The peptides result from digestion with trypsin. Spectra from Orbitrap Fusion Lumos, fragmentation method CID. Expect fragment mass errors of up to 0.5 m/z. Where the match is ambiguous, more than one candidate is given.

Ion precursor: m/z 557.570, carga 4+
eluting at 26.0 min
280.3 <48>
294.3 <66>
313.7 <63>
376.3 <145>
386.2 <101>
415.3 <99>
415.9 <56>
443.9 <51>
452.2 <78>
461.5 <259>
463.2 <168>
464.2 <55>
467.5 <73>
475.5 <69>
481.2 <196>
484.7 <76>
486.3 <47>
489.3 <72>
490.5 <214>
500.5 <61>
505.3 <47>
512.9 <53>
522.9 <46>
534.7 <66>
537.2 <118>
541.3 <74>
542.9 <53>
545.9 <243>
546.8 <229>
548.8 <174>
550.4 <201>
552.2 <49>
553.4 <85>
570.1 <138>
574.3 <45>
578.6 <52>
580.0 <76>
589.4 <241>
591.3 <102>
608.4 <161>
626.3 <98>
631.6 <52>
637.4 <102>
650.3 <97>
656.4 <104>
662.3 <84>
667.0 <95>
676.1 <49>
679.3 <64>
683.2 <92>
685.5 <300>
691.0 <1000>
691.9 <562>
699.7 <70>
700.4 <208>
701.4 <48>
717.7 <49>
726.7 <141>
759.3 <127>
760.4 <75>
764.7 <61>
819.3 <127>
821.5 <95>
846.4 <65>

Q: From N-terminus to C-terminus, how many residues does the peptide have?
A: Residues: 17.

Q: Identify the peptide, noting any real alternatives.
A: [TMT6plex]-K[TMT6plex]LEGIRPESPAQGSGSR (0.99)

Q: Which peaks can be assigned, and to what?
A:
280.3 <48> unassigned
294.3 <66> unassigned
313.7 <63> unassigned
376.3 <145> unassigned
386.2 <101> unassigned
415.3 <99> unassigned
415.9 <56> unassigned
443.9 <51> unassigned
452.2 <78> unassigned
461.5 <259> unassigned
463.2 <168> y5
464.2 <55> y5 iso1
467.5 <73> unassigned
475.5 <69> unassigned
481.2 <196> unassigned
484.7 <76> unassigned
486.3 <47> unassigned
489.3 <72> unassigned
490.5 <214> b9^3+
500.5 <61> unassigned
505.3 <47> unassigned
512.9 <53> unassigned
522.9 <46> unassigned
534.7 <66> unassigned
537.2 <118> y11^2+
541.3 <74> unassigned
542.9 <53> unassigned
545.9 <243> unassigned
546.8 <229> unassigned
548.8 <174> unassigned
550.4 <201> unassigned
552.2 <49> unassigned
553.4 <85> parent-18^4+
570.1 <138> unassigned
574.3 <45> y6-17
578.6 <52> unassigned
580.0 <76> unassigned
589.4 <241> unassigned
591.3 <102> y6
608.4 <161> unassigned
626.3 <98> unassigned
631.6 <52> unassigned
637.4 <102> unassigned
650.3 <97> unassigned
656.4 <104> unassigned
662.3 <84> y7
667.0 <95> unassigned
676.1 <49> unassigned
679.3 <64> unassigned
683.2 <92> unassigned
685.5 <300> b16^3+
691.0 <1000> y14-18^2+ or b8^2+
691.9 <562> unassigned
699.7 <70> unassigned
700.4 <208> b2
701.4 <48> b2 iso1
717.7 <49> unassigned
726.7 <141> unassigned
759.3 <127> y8
760.4 <75> y8 iso1
764.7 <61> unassigned
819.3 <127> b11^2+
821.5 <95> unassigned
846.4 <65> y9

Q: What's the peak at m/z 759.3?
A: That peak, m/z 759.3, is y8: the last 8 residues (PAQGSGSR), charge 1+.

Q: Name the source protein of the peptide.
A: Paladin (PALD1, Q9ULE6), residues 398 to 414.